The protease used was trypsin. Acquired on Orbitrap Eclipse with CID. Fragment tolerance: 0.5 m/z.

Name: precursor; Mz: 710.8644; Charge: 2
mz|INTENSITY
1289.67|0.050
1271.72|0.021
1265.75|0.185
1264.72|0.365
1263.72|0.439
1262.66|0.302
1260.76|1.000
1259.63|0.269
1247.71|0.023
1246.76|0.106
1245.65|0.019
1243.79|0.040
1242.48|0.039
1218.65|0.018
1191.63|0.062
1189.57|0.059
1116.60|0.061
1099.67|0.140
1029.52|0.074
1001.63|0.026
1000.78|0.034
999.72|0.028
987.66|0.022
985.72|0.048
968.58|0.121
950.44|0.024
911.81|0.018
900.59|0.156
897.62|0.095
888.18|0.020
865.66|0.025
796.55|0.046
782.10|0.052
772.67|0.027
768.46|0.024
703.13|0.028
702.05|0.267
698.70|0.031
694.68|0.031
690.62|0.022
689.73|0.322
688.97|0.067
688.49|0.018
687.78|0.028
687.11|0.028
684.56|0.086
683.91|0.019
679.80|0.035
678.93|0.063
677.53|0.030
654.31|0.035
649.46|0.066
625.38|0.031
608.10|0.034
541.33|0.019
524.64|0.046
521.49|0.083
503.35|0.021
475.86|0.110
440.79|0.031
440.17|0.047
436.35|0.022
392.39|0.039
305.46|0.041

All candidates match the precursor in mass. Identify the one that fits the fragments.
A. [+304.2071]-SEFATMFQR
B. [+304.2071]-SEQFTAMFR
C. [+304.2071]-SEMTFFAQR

B
Matching the b and y ions to the spectrum gives 5 for A, 13 for B and 5 for C.

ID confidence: 99%
Peaks accounted for: 392.39 -> b1 | 436.35 -> y3-17 | 503.35 -> b2-18 | 521.49 -> b2 | 625.38 -> y5 | 649.46 -> b3 | 702.05 -> precursor-18^2+ | 796.55 -> b4 | 897.62 -> b5 | 900.59 -> y7 | 968.58 -> b6 | 1029.52 -> y8 | 1099.67 -> b7 | 1246.76 -> b8 | 1247.71 -> b8 M+1